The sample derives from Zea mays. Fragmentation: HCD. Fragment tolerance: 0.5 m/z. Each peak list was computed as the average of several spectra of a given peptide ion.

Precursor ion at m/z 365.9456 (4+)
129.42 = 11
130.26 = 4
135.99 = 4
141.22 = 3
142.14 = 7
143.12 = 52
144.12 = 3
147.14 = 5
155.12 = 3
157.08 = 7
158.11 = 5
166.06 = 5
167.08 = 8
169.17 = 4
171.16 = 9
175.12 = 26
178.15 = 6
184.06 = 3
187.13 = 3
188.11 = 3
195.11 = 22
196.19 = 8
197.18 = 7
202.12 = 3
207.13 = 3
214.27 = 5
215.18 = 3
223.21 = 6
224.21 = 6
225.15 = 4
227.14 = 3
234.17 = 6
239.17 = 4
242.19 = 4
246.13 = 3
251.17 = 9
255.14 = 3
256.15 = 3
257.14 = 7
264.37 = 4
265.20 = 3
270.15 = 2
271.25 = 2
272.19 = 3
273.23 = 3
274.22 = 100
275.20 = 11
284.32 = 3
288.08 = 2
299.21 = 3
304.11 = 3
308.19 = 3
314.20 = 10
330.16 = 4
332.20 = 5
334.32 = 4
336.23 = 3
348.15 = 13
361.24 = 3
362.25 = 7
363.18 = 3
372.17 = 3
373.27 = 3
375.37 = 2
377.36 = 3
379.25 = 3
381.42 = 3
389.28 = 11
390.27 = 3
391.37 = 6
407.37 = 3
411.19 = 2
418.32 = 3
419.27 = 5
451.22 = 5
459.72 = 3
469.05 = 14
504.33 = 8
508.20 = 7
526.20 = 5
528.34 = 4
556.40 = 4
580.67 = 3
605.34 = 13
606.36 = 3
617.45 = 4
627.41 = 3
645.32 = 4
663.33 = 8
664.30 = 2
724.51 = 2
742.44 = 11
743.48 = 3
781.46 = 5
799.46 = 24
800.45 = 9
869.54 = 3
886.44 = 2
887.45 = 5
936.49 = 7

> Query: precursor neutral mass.
Neutral mass: 1459.753 Da; formula: (m/z − 1.00728) × 4.

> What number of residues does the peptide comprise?
The peptide is 13 residues long.

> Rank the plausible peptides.
LGLQLHGHTDDVR
Confidence: 99%
Could also be: n/a

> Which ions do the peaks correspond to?
175.12 (y1 +R); 274.22 (y2 +V); 389.28 (y3 +D); 195.11 (y3 2+); 504.33 (y4 +D); 605.34 (y5 +T); 742.44 (y6 +H); 799.46 (y7 +G); 936.49 (y8 +H); 469.05 (y8 2+); 171.16 (b2 +LG); 284.32 (b3 +L); 143.12 (a2); 390.27 (y3 isotope); 606.36 (y5 isotope); 743.48 (y6 isotope); 800.45 (y7 isotope)

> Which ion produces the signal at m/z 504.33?
The peak at m/z 504.33 is y4: the last 4 residues (DDVR), charge 1+.

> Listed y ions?
y1, y2, y3, y4, y5, y6, y7 and y8.

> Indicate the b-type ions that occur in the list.
b2 and b3.

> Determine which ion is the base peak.
m/z 274.22 corresponds to y2, i.e. the last 2 residues (VR), charge 1+.